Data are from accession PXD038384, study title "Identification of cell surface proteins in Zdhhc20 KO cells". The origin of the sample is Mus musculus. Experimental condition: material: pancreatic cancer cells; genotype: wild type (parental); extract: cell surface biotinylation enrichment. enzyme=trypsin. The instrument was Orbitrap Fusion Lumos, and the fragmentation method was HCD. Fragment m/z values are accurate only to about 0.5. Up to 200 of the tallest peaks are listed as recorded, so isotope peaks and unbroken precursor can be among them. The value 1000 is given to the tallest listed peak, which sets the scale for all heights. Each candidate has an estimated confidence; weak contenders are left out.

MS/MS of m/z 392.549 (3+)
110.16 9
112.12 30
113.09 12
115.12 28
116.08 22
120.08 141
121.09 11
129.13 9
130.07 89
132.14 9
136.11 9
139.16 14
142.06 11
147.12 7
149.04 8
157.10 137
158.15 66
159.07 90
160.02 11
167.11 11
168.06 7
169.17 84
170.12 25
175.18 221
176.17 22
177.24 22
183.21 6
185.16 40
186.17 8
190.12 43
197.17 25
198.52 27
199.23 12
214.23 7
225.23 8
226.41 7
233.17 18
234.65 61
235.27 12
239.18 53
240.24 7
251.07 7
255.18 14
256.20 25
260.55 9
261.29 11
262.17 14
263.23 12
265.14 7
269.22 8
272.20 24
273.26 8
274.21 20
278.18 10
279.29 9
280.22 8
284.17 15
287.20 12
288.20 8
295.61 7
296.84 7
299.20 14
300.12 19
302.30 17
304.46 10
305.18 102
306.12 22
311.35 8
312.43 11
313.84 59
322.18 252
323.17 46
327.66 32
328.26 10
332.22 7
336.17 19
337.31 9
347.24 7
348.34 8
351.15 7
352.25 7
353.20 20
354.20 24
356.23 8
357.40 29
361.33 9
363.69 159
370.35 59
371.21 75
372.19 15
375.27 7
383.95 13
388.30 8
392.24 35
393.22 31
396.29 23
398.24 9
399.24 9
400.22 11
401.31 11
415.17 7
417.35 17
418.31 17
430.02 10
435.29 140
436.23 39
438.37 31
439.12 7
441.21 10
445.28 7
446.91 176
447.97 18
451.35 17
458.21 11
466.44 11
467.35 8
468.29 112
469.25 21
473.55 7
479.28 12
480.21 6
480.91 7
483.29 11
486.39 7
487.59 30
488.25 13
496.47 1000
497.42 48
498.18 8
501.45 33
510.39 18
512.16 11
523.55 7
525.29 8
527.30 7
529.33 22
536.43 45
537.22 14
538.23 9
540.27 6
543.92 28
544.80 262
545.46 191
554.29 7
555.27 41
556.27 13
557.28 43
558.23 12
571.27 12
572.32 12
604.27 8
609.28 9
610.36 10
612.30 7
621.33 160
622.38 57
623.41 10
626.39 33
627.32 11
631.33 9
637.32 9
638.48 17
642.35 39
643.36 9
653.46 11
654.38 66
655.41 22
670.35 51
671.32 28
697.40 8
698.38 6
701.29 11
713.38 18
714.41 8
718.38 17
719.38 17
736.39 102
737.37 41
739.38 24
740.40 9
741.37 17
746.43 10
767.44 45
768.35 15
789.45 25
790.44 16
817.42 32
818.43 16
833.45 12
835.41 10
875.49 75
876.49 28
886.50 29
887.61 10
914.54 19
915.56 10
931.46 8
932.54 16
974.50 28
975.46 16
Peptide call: SPVRDWLFR (0.99)
PTMs: none
Elemental formula: C55H82N16O13
Calculated mass: 1174.6247 Da
Explained intensity: 49%
Backbone bonds with an ion: 8 of 8
Source protein: Mesothelin (Msln, Q61468)
Taxon: Mus musculus
Order not fixed by the main ion series: none
Marked peaks:
y1	175.18
y2	322.18
y3	435.29
y4	621.33
y5	736.39
y6++	446.91
y7++	496.47
y8++	544.80
y8+++	363.69
b2	185.16
b5	555.27
b6++	371.21
b8++	501.45
y2-NH3	305.18
a3	256.20
a2 or y1-H2O	157.10
Imm-F	120.08
Imm-W	159.07
y3 iso1	436.23
b5 iso1	556.27
y4 iso1	622.38
y5 iso1	737.37